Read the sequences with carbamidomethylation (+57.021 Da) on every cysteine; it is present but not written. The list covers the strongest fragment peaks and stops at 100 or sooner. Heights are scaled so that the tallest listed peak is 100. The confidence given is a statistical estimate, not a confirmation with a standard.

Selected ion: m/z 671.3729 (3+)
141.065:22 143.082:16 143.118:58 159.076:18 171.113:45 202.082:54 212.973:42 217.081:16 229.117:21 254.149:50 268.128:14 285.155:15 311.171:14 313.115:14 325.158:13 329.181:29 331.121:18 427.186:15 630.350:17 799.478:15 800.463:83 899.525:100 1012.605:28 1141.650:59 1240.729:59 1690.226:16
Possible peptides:
1) GTLGINSEVEIVGLRPTQ[Deamidated]K (85%)
PTMs: deamidation on Q18 | Formula: C87H150N24O30 | Precursor error: +0.9 ppm | Bonds covered: 8 of 18 | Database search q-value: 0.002 | Precursor neutral mass: 2011.097 Da | Order not shown by the fragments: G1-T2, L3-G4, I5-E8, G13-L14, R15-K19
Fragment assignments: 630.350: y5; 800.463: y7; 899.525: y8; 1012.605: y9; 1141.650: y10; 1240.729: y11; 159.076: b2; 329.181: b4; 229.117: y4-NH3²⁺; 141.065: b2-H2O; 254.149: b3-H2O; 311.171: b4-H2O; 143.118: internal LG-CO; 171.113: internal LG; 202.082: internal NS; 217.081: internal SE; 285.155: internal GIN; 313.115: internal NSE-H2O; 331.121: internal NSE

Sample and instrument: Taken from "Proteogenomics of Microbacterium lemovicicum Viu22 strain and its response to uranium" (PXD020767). In terms of species, the sample is from Microbacterium sp. LEw-1055. Conditions of this sample: strain: Viu22. Digestion: trypsin. Acquired on Q Exactive HF.